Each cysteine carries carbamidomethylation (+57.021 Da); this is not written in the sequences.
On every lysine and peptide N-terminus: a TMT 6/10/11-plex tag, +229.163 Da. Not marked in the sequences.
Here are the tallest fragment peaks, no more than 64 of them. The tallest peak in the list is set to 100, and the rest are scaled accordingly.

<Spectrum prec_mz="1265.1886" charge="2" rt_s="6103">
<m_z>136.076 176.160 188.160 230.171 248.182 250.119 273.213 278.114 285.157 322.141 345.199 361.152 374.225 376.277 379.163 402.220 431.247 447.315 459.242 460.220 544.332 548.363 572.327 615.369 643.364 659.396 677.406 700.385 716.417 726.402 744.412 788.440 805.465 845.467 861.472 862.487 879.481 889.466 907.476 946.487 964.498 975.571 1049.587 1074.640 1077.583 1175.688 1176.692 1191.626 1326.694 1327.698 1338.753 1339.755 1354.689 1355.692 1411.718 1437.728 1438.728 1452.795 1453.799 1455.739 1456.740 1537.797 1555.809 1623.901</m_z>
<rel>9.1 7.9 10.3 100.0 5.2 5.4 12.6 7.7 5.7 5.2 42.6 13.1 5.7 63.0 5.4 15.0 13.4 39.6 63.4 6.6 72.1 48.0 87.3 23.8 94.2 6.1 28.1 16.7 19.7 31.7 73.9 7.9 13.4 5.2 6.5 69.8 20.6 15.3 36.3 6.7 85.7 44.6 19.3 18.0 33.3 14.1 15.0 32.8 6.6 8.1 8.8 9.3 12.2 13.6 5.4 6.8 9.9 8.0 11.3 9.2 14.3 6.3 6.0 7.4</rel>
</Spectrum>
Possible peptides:
* DGGLATYGINYTVLGQETAK (0.99)
Modifications: only the fixed ones; Formula: C107[13C]8H183N25[15N]2O36; Monoisotopic mass: 2528.3528 Da; Error: +3.9 ppm; Explained intensity: 94%; Backbone bonds with an ion: 19 of 19; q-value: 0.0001; Species: Desulfitobacterium hafniense; Observed mass: 2528.363 Da; Order taken from the database: none
Annotated peaks: 136.08 -> immonium Y; 230.17 -> tag ion; 250.12 -> int(NY-CO); 278.11 -> int(NY); 285.16 -> int(GIN); 322.14 -> int(TYG); 345.20 -> b1; 361.15 -> int(NYT-H2O); 374.23 -> a2; 376.28 -> y1; 379.16 -> int(NYT); 402.22 -> b2; 431.25 -> a3; 447.32 -> y2; 459.24 -> b3; 544.33 -> a4; 548.36 -> y3; 572.33 -> b4; 615.37 -> a5; 643.36 -> b5; 659.40 -> y4-H2O; 677.41 -> y4; 716.42 -> a6; 726.40 -> b6-H2O; 744.41 -> b6; 788.44 -> y5-NH3; 805.47 -> y5; 845.47 -> y6-NH3; 862.49 -> y6; 879.48 -> a7; 889.47 -> b7-H2O; 907.48 -> b7; 946.49 -> b8-H2O; 964.50 -> b8; 975.57 -> y7; 1049.59 -> a9; 1074.64 -> y8; 1077.58 -> b9; 1175.69 -> y9; 1176.69 -> y9 13C; 1191.63 -> b10; 1326.69 -> a11; 1327.70 -> a11 13C; 1338.75 -> y10; 1339.76 -> y10 13C; 1354.69 -> b11; 1355.69 -> b11 13C; 1437.73 -> b12-H2O; 1438.73 -> b12-H2O 13C; 1452.80 -> y11; 1453.80 -> y11 13C; 1455.74 -> b12; 1456.74 -> b12 13C

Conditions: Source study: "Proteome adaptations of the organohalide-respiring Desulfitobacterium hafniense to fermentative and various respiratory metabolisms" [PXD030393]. The biological source of the sample is Desulfitobacterium hafniense DCB-2. The protease here was trypsin. MS2 spectra: HCD, acquired on Orbitrap Fusion Lumos.